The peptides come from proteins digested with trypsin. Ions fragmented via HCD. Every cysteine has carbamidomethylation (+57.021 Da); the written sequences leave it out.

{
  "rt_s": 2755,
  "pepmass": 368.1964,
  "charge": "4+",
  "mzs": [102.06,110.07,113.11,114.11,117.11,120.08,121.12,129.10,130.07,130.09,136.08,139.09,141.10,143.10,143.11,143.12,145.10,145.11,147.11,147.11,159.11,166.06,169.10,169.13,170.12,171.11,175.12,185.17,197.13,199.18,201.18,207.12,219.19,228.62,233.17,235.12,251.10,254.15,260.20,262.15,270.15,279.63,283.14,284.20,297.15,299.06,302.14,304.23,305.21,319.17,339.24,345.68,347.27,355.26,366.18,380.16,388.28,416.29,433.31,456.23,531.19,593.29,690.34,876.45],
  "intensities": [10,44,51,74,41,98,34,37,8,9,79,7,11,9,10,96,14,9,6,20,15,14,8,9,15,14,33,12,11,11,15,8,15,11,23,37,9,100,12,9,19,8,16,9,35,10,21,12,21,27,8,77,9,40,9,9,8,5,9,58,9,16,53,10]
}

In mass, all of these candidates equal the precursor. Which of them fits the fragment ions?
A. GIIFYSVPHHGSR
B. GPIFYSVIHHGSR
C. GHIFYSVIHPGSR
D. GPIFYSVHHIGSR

Best fit: A

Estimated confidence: 99%
Peaks accounted for: {"Imm-H": 110.07, "Imm-F": 120.08, "Imm-Y": 136.08, "a2+": 143.12, "int VP-CO": 169.13, "b2+": 171.11, "y1+": 175.12, "int VP": 197.13, "int PH-CO": 207.12, "y4++": 228.62, "int PH": 235.12, "int YS": 251.10, "y2+": 262.15, "b3+": 284.20, "y5++": 297.15, "y3+": 319.17, "y6++": 345.68, "y4+": 456.23, "y5+": 593.29, "y6+": 690.34, "y8+": 876.45}